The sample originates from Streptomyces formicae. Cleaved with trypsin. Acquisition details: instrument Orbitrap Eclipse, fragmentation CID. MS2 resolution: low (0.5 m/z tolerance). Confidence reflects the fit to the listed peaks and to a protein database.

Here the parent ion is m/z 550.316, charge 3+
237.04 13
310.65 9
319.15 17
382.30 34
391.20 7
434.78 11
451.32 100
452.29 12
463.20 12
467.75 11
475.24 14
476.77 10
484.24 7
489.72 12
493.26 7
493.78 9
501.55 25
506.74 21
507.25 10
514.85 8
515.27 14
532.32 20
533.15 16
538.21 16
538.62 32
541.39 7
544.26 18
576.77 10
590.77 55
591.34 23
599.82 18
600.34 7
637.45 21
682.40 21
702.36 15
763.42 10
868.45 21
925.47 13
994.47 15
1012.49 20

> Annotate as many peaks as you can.
y2++ 319.15, y4-H2O++ 382.30, y4++ 391.20, b4++ 434.78, y1 451.32, y1 isotope 452.29, b5++ 463.20, y5-H2O++ 475.24, y5++ 484.24, b6++ 506.74, precursor-H2O+++ 544.26, b7-H2O++ 590.77, b7++ 599.82, y2 637.45, b3 682.40, y4-H2O 763.42, b4 868.45, b5 925.47, b6-H2O 994.47, b6 1012.49

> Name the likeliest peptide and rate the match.
(tmtpro)-LTYWGSWK(tmtpro)
Est. probability: 0.99
Alternative assignments: nothing close